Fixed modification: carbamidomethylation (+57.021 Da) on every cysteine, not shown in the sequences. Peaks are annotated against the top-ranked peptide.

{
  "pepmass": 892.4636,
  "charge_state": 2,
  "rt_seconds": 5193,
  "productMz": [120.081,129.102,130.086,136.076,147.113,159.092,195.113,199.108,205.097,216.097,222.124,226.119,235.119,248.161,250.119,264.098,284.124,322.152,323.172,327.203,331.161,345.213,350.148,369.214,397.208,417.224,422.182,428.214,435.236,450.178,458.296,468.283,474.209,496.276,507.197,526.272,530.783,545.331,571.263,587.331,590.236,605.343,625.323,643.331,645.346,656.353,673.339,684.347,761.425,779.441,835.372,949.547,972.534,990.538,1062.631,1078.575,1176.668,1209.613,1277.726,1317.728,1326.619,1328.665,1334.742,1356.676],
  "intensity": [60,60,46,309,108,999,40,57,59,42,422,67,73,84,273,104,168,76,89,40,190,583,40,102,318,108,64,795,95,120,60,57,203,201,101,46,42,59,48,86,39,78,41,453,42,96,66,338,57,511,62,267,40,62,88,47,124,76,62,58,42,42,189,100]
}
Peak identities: y1 +K 147.113 | y2 +T 248.161 | y3 +P 345.213 | y4 +I 458.296 | y5 +S 545.331 | y7 +PH 779.441 | y9 +GL 949.547 | y10 +L 1062.631 | y11 +N 1176.668 | y12 +T 1277.726 | y13 +G 1334.742 | b2 +[Carbamyl]-GY 264.098 | b3 +W 450.178 | b4 +G 507.197 | b7 +TNL 835.372 | b12 1326.619 | y1-H2O 129.102 | y1-NH3 130.086 | y3-H2O 327.203 | y7-H2O 761.425 | b5-H2O 590.236 | a3 422.182 | int PT 199.108 | int TN 216.097 | int PH 235.119 | int PHS 322.152 | int YW 350.148 | int LPHS 435.236 | Imm-Y 136.076 | Imm-W 159.092
First choice: [Carbamyl]-GYWGTNLGLPHSIPTK (confidence 0.85)
Mods: carbamylation on the N-terminus | Theoretical neutral mass: 1782.9053 Da | Order taken from the database: G1-Y2, G8-L9, P10-H11

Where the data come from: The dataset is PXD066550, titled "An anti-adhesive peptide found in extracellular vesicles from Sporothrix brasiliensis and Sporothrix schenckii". The sample material stems from Sporothrix sp. Protease for the digest: trypsin. Instrument: Orbitrap Exploris 480, HCD.